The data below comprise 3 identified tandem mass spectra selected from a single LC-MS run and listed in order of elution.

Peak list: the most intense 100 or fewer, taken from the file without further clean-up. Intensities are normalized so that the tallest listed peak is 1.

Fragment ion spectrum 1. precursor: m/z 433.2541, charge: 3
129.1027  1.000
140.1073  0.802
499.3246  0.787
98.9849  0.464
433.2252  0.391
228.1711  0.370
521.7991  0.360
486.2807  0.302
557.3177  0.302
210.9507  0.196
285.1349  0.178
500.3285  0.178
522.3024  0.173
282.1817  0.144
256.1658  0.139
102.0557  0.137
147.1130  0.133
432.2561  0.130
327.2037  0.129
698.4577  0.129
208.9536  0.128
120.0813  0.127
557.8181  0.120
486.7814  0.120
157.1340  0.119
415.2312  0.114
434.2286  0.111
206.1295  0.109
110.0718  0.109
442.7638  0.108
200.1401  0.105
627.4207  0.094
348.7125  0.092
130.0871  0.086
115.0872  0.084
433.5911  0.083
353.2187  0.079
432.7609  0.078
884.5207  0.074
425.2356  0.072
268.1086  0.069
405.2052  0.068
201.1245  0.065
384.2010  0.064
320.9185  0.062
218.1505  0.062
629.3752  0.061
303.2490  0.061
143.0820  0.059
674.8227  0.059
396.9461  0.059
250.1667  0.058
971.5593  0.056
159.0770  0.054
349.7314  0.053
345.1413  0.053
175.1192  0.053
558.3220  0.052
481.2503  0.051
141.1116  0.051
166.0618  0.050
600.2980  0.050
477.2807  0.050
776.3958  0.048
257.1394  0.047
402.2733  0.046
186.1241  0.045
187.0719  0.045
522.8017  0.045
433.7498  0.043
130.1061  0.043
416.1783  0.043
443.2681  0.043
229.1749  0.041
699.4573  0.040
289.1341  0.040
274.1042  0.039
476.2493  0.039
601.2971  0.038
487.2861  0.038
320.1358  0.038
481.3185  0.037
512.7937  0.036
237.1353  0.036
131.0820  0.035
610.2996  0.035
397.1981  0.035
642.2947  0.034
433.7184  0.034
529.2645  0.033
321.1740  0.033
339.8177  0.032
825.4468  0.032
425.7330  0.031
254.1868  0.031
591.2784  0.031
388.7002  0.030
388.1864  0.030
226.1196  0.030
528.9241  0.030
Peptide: K[Propionyl]AASGEAKPK[Propionyl]AK
Probability: 0.85
Competing matches: [Propionyl]-KAASGEAKPK[Propionyl]AK (prob. 0.05)
Too few site-determining ions to place the modification firmly.
Formula: C57H100N16O18; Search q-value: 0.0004
Peak identities, assuming the first:
- y1 +K, 147.1130
- y2 +A, 218.1505
- y3 +K[Propionyl], 402.2733
- y4 +P, 499.3246
- y4^2+, 250.1667
- y5 +K, 627.4207
- y6 +A, 698.4577
- y6^2+, 349.7314
- y8 +GE, 884.5207
- y8^2+, 442.7638
- y9 +S, 971.5593
- y9^2+, 486.2807
- y10^2+ +A, 521.7991
- y11^2+ +A, 557.3177
- b2 +K[Propionyl]A, 256.1658
- b3 +A, 327.2037
- b6 +SGE, 600.2980
- y1-H2O, 129.1027
- y1-NH3, 130.0871
- y2-H2O, 200.1401
- y2-NH3, 201.1245
- y10-H2O^2+, 512.7937
- a1, 157.1340
- a2, 228.1711
- int. SGE, 274.1042
- int. ASGE, 345.1413
- int. PK[Propionyl]A, 353.2187
- imm. E, 102.0557
- y1-H2O 13C, 130.1061
- a2 13C, 229.1749
- y8^2+ 13C, 443.2681
- y9^2+ 13C, 486.7814
- y9^2+ 13C2, 487.2861
- y4 13C, 500.3285
- y10^2+ 13C, 522.3024
- y10^2+ 13C2, 522.8017
- y11^2+ 13C, 557.8181
- y11^2+ 13C2, 558.3220
- b6 13C, 601.2971
- y6 13C, 699.4573

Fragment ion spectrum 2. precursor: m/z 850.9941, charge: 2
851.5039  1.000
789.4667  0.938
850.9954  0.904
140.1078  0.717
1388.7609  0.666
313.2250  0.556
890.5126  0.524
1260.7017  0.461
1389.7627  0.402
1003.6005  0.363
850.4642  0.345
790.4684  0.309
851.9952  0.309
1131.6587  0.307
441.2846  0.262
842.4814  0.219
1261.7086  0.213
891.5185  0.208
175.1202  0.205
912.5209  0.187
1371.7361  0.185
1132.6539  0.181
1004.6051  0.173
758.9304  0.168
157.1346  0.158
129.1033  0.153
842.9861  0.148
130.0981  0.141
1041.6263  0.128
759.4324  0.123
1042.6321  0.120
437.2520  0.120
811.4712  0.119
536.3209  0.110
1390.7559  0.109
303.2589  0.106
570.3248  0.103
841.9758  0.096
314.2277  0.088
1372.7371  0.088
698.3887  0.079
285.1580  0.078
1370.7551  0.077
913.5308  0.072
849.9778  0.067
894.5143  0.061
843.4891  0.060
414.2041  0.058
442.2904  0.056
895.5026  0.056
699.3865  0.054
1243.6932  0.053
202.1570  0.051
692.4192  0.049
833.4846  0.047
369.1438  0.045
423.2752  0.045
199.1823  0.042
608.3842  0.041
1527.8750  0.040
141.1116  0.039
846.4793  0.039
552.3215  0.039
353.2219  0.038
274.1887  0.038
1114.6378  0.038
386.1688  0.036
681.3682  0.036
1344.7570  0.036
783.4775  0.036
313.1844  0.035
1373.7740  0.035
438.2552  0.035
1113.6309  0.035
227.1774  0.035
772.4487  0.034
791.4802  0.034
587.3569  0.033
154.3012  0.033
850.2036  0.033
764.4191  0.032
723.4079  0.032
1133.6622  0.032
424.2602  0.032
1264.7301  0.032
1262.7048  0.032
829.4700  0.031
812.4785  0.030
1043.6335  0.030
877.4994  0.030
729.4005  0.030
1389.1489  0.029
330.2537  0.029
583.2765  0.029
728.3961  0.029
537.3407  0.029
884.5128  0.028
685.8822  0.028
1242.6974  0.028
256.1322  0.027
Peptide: K[Propionyl]KQEQLTPGVVYVR
Probability: 0.90
Formula: C77H129N21O22
Peak identities:
- y1 +R, 175.1202
- y2 +V, 274.1887
- y3 +Y, 437.2520
- y4 +V, 536.3209
- y6 +GV, 692.4192
- y7 +P, 789.4667
- y8 +T, 890.5126
- y9 +L, 1003.6005
- y10 +Q, 1131.6587
- y11 +E, 1260.7017
- y12 +Q, 1388.7609
- y13^2+ +K, 758.9304
- b2 +K[Propionyl]K, 313.2250
- b3 +Q, 441.2846
- b4 +E, 570.3248
- b5 +Q, 698.3887
- b6 +L, 811.4712
- b7 +T, 912.5209
- b11, 1264.7301
- y10-NH3, 1114.6378
- y11-H2O, 1242.6974
- y12-H2O, 1370.7551
- y12-NH3, 1371.7361
- y12-H2O^2+, 685.8822
- b3-H2O, 423.2752
- b3-NH3, 424.2602
- b4-H2O, 552.3215
- b5-NH3, 681.3682
- b7-H2O, 894.5143
- b7-NH3, 895.5026
- a1, 157.1346
- a6, 783.4775
- prec-NH3^2+, 842.4814
- prec^2+, 850.9954
- int. TPG, 256.1322
- int. PGVV, 353.2219
- int. QEQ, 386.1688
- b2 13C, 314.2277
- y3 13C, 438.2552
- b3 13C, 442.2904
- b5 13C, 699.3865
- y13^2+ 13C, 759.4324
- y7 13C, 790.4684
- b6 13C, 812.4785
- prec-NH3^2+ 13C, 842.9861
- prec-NH3^2+ 13C2, 843.4891
- prec^2+ 13C, 851.5039
- y8 13C, 891.5185
- b7 13C, 913.5308
- y9 13C, 1004.6051
- y10 13C, 1132.6539
- y10 13C2, 1133.6622
- y11 13C, 1261.7086
- y11 13C2, 1262.7048
- y12-NH3 13C, 1372.7371
- y12 13C, 1389.7627
- y12 13C2, 1390.7559

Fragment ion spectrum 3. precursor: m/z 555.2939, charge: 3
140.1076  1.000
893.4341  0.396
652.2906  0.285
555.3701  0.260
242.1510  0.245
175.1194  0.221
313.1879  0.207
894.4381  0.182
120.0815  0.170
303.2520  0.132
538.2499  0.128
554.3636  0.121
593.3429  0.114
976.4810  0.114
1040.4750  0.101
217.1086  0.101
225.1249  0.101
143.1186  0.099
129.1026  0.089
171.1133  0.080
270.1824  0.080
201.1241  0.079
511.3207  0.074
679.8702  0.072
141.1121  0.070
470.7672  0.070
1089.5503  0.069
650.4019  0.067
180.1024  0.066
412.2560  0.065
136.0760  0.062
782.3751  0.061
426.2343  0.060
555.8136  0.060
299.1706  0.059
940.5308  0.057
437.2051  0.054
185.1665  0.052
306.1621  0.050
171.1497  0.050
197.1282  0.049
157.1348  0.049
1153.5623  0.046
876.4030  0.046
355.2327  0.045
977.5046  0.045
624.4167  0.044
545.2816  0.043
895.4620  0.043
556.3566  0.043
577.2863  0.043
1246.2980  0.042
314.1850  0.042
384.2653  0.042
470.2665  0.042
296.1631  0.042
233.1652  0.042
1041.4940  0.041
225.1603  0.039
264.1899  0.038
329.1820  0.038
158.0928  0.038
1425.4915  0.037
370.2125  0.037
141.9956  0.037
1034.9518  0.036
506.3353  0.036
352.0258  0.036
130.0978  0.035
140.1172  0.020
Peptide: GK[Propionyl]AVVLM[Oxidation]GK[Propionyl]NTMMR
Probability: 0.90
Formula: C70H126N20O20S3; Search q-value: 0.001
Peak identities:
- y1 +R, 175.1194
- y2 +M, 306.1621
- y3 +M, 437.2051
- y4 +T, 538.2499
- y5 +N, 652.2906
- y7 +GK[Propionyl], 893.4341
- y8 +M[Oxidation], 1040.4750
- y9 +L, 1153.5623
- y9^2+, 577.2863
- b2 +GK[Propionyl], 242.1510
- b3 +A, 313.1879
- b4 +V, 412.2560
- b5 +V, 511.3207
- b6 +L, 624.4167
- b12^2+, 679.8702
- y1-NH3, 158.0928
- y7-NH3, 876.4030
- y8-CH4SO, 976.4810
- y9-CH4SO^2+, 545.2816
- b2-NH3, 225.1249
- b3-NH3, 296.1631
- a4, 384.2653
- int. AVV, 270.1824
- int. K[Propionyl]AV, 355.2327
- y7 13C, 894.4381

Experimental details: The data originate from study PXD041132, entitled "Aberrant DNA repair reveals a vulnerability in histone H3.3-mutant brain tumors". Sample organism: Homo sapiens. Digestion protease: trypsin. These are HCD spectra acquired on Q Exactive HF.